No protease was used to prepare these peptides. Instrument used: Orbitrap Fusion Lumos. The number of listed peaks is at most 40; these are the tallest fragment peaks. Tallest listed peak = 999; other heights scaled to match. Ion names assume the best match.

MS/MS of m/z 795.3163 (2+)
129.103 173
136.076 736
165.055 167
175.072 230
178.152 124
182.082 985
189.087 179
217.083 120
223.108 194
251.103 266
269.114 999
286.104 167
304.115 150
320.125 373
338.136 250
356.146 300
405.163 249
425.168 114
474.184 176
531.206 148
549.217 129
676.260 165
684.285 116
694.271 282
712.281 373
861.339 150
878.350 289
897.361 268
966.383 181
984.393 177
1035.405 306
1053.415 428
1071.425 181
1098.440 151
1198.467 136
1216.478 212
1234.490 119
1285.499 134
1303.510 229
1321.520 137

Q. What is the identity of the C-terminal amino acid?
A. Tyrosine (Y).

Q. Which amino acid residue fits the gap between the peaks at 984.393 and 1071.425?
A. The peaks are 87.032 apart, matching serine (S) with residue mass 87.032.

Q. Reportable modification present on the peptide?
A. Negative.

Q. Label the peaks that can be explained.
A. 269.114 is y2; 182.082 is y1; 136.076 is immonium Y; 1053.415 is b11-H2O; 712.281 is b7; 356.146 is y3; 878.350 is y8; 694.271 is b7-H2O; 897.361 is b9; 251.103 is y2-H2O; 338.136 is y3-H2O; 405.163 is b4; 175.072 is internal SS; 1303.510 is b13-H2O; 1216.478 is b12-H2O; 966.383 is b10-H2O; 1071.425 is b11; 189.087 is b2; 984.393 is b10; 474.184 is b5-H2O; 286.104 is b3-H2O; 1098.440 is y10; 304.115 is b3; 531.206 is b6-H2O; 1321.520 is b13; 549.217 is b6; 217.083 is internal TD; 1234.490 is b12; 684.285 is a7; 425.168 is internal SSYS

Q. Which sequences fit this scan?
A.
1. STDTSGYGQSSYSSY | 99%

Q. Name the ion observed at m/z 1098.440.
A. Ion y10 is the peak at m/z 1098.440: the last 10 residues (GYGQSSYSSY), charge 1+.